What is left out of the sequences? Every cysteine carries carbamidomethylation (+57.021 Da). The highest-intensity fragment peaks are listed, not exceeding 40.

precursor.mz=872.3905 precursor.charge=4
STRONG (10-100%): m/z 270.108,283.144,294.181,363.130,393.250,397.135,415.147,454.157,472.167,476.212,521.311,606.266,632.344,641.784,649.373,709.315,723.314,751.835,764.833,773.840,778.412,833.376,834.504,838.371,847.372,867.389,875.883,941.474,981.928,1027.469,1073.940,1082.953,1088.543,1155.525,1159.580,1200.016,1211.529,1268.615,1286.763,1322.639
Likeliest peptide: HSSSGCPNRIDAYTFGPDSDYAFYEQQVFK (prob. 0.99)
Mods: only the fixed ones
Theoretical neutral mass: 3485.5259 Da
Explained intensity: 72%
Bonds covered: 16 of 29
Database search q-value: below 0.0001
Protein match: Uncharacterized protein (CELE_W01F3.2, O62390)
Residues: 116-145
Ion assignments: 294.181 [y2], 393.250 [y3], 521.311 [y4], 649.373 [y5], 778.412 [y6], 941.474 [y7], 1088.543 [y8], 1159.580 [y9], 1322.639 [y10], 1211.529 [b11], 606.266 [b11 2+], 641.784 [b12 2+], 723.314 [b13 2+], 773.840 [b14 2+], 847.372 [b15 2+], 875.883 [b16 2+], 981.928 [b18 2+], 1082.953 [b20 2+], 1200.016 [b22 2+], 632.344 [y5-NH3], 764.833 [b14-H2O 2+], 838.371 [b15-H2O 2+], 1073.940 [b20-H2O 2+], 270.108 [internal-GPD], 415.147 [internal-PDSD]

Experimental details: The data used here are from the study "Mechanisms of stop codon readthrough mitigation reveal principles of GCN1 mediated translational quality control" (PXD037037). Organisms in this study: Caenorhabditis elegans and Homo sapiens. The digest was prepared with trypsin. Setup: Q Exactive HF, HCD.